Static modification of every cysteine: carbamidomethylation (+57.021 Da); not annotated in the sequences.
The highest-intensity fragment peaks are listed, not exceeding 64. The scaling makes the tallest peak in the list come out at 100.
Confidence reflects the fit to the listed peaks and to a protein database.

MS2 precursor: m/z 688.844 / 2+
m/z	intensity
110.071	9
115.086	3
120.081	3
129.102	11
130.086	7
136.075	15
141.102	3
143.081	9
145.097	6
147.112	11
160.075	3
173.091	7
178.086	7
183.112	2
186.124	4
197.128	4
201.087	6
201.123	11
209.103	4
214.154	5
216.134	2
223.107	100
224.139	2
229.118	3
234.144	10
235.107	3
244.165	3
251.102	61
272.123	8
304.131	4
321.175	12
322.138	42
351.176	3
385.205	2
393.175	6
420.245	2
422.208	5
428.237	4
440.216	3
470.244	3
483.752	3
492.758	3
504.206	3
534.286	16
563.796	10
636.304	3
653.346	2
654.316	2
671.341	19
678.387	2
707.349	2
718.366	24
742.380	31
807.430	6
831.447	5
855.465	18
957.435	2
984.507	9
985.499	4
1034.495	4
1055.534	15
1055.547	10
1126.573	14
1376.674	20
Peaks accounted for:
| m/z | ion |
|---|---|
| 147.112 | y1 +K |
| 234.144 | y2 +S |
| 321.175 | y3 +S |
| 420.245 | y4 +V |
| 534.286 | y5 +N |
| 671.341 | y6 +H |
| 742.380 | y7 +A |
| 855.465 | y8 +I |
| 428.237 | y8^2+ |
| 984.507 | y9 +E |
| 492.758 | y9^2+ |
| 1055.547 | y10 +A |
| 1126.573 | y11 +A |
| 563.796 | y11^2+ |
| 251.102 | b2 +SY |
| 322.138 | b3 +A |
| 393.175 | b4 +A |
| 957.435 | b9 |
| 129.102 | y1-18 |
| 130.086 | y1-17 |
| 216.134 | y2-18 |
| 654.316 | y6-17 |
| 483.752 | y9-18^2+ |
| 304.131 | b3-18 |
| 504.206 | b5-18 |
| 223.107 | a2 |
| 1376.674 | precursor |
| 115.086 | AA-28 internal |
| 143.081 | AA internal |
| 173.091 | AE-28 internal |
| 201.087 | AE internal |
| 209.103 | AH internal |
| 235.107 | YA internal |
| 272.123 | AAE internal |
| 351.176 | HNV internal |
| 385.205 | AAEI internal |
| 110.071 | imm. H |
| 136.075 | imm. Y |
Leading candidate: SYAAEIAHNVSSK (99%)
Modifications: none | Matched intensity: 79% | Backbone bonds with an ion: 11 of 12 | Protein match: Ribosomal 60S subunit protein L32 (DASC09_011300, A0AAV5QFT0) | Residues: 92-104 | Precursor neutral mass: 1375.673 Da | Residues whose order the peaks leave open: S1-Y2

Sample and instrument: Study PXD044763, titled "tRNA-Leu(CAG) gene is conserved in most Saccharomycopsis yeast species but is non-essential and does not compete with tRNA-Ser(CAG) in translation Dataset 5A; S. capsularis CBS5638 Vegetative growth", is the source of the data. Biological source: Saccharomycopsis capsularis. The sample: strain: CBS5638; material: cells; time: 3 days (vegetative growth); medium: YPD agar. Cleaved with trypsin. Spectra from Q Exactive. The peak lists were processed by MaxQuant, which moves fragments of known charge to their 1+ m/z.